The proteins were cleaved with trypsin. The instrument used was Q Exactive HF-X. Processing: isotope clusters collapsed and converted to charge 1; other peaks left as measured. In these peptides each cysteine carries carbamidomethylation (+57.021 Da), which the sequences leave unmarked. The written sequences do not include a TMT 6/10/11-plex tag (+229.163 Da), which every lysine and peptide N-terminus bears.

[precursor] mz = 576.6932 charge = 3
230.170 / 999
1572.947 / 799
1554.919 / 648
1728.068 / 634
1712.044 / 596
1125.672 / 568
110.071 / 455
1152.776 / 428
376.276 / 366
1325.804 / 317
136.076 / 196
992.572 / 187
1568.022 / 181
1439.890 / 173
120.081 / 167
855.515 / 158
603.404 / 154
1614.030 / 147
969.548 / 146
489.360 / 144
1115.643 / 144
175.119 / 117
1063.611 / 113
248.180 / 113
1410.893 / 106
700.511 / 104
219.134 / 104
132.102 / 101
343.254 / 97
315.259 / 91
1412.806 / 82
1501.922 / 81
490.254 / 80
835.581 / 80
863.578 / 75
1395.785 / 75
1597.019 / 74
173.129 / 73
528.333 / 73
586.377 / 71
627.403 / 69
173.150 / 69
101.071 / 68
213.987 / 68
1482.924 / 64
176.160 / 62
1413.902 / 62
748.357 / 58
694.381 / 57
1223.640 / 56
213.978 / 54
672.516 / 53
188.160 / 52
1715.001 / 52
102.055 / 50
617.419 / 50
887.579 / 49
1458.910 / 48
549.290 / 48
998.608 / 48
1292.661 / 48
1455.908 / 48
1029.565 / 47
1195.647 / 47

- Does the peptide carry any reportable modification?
  No modification to report.

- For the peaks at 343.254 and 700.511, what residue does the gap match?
  Gap 357.257: lysine (K) with a TMT 6/10/11-plex tag, residue mass 357.258.

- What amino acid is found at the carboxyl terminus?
  That is asparagine (N).

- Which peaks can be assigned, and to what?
  y3 +KLN 603.404; b1 +L 343.254; b2 +K 700.511; b3 +Y 863.578; b5 +FD 1125.672; b6 +K 1482.924; y3-NH3 586.377; a1 315.259; a2 672.516; a3 835.581; p 1728.068; imm. F 120.081; imm. Y 136.076; intact tag 230.170

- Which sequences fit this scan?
  LKYFDKLN (95%)